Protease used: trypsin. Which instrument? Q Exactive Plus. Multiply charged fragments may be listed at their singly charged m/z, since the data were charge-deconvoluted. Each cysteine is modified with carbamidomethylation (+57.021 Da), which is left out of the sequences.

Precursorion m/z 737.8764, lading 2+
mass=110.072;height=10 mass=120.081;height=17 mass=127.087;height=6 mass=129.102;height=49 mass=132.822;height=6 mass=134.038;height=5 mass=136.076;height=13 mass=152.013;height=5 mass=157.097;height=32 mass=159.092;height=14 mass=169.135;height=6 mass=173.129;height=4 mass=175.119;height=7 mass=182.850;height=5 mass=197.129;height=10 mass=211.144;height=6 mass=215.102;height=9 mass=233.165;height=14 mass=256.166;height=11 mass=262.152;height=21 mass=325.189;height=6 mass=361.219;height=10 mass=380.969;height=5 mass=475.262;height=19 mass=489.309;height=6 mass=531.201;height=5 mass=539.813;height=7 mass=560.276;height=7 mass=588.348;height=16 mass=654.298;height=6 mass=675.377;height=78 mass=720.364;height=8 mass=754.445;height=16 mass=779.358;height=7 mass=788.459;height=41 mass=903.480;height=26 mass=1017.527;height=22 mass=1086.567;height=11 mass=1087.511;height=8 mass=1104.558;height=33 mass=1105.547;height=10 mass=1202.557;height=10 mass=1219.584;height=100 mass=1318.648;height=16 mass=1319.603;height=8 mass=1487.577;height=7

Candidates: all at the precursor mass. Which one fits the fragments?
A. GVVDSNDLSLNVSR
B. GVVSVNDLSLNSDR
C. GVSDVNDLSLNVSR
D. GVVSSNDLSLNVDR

The peptide is GVVDSNDLSLNVSR (A). The counts of b and y ions that match are 14 for A, 5 for B, 11 for C and 5 for D.

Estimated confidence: secure
Peaks accounted for: y1 (175.119), y2 (262.152), y3 (361.219), y4 (475.262), y5 (588.348), y6 (675.377), y7 (788.459), y8 (903.480), y9 (1017.527), y10 (1104.558), y11 (1219.584), y12 (1318.648), b2 (157.097), b3 (256.166), y10-H2O (1086.567), y11-NH3 (1202.557), a2 (129.102), VD internal (215.102)